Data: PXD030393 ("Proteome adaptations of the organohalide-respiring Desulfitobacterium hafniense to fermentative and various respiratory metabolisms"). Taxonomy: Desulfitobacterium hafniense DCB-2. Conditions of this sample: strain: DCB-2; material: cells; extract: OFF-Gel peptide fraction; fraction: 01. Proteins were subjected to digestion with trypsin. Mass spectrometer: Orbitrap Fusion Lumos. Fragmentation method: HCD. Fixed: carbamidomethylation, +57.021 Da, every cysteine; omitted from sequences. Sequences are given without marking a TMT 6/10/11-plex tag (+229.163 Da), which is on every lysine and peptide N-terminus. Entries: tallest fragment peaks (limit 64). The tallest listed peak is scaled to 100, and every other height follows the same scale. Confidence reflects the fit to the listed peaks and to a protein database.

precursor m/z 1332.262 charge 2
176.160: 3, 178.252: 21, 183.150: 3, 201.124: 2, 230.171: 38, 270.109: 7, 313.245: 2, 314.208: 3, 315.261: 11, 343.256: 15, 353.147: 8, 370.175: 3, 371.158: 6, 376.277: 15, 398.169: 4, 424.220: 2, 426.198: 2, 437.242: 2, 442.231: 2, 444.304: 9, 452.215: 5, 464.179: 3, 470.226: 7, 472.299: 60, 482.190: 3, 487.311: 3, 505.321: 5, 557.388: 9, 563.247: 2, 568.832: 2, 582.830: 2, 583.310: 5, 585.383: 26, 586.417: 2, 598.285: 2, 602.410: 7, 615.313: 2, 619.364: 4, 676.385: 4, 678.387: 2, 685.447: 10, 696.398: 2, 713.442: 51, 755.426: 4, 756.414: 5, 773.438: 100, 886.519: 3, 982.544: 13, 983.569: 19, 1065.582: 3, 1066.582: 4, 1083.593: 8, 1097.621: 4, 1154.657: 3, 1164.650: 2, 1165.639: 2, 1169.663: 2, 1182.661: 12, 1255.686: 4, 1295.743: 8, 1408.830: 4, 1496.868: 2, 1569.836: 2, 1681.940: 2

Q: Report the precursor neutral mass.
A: Result 2662.509 Da; calc: (m/z − 1.00728) × 2.

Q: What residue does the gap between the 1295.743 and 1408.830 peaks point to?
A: The two peaks differ by 113.087; this matches leucine or isoleucine (L/I), residue mass 113.084.

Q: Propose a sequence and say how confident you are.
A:
* IEIQPGDTVIISANPIPGNEK | 0.99

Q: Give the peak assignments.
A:
ion	m/z
y1	376.277
y2	505.321
y3	619.364
y4	676.385
y5	773.438
y6	886.519
y7	983.569
y8	1097.621
y10	1255.686
b1	343.256
b2	472.299
b3	585.383
b4	713.442
b7	982.544
b8	1083.593
b9	1182.661
b10	1295.743
b11	1408.830
y2-H2O	487.311
y5-H2O	755.426
y5-NH3	756.414
b8-H2O	1065.582
b9-H2O	1164.650
b9-NH3	1165.639
a1	315.261
a2	444.304
a3	557.388
a4	685.447
int. TV	201.124
int. PGD	270.109
int. TVI	314.208
int. SANP	370.175
int. PGDT	371.158
int. QPGD	398.169
int. PGDTV	470.226
int. PGDTVI	583.310
intact tag	230.171

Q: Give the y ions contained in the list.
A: y1, y2, y3, y4, y5, y6, y7, y8 and y10.

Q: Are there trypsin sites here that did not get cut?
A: No, none.